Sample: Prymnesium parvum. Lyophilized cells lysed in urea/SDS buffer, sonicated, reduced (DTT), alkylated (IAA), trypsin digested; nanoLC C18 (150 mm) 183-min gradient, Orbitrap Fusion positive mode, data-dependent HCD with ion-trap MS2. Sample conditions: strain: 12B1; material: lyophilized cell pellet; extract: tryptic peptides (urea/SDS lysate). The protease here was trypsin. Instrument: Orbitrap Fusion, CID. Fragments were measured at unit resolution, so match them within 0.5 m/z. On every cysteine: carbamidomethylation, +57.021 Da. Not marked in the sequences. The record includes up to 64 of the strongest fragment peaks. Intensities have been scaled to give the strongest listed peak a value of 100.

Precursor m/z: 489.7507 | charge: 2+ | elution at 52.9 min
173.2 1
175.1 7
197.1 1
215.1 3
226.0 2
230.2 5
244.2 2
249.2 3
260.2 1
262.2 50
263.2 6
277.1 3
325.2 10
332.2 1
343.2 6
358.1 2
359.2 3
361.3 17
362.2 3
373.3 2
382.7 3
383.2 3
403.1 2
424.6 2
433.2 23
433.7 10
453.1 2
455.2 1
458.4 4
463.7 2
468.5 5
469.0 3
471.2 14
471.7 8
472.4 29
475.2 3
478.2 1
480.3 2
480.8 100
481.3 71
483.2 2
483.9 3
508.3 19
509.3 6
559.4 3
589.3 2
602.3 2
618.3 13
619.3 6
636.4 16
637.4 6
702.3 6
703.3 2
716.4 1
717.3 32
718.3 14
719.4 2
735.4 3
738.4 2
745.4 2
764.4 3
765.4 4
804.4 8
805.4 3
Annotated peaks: 175.1 y1 +R, 262.2 y2 +S, 361.3 y3 +V, 508.3 y4 +F, 636.4 y5 +Q, 764.4 y6 +Q, 382.7 y6 2+, 433.2 y7 2+ +T, 215.1 b2 +(ac)-AT, 343.2 b3 +Q, 471.2 b4 +Q, 618.3 b5 +F, 717.3 b6 +V, 804.4 b7 +S, 325.2 b3-H2O, 480.8 precursor-H2O 2+, 362.2 y3 iso1, 509.3 y4 iso1, 637.4 y5 iso1, 718.3 b6 iso1, 805.4 b7 iso1
First choice: (ac)-ATQQFVSR (secure, 99%)
Modified residues: acetylation on the N-terminus; Theoretical neutral mass: 977.4930 Da; Precursor mass error: -6.3 ppm; Bonds covered: 7 of 7; Stretches of unproven order: none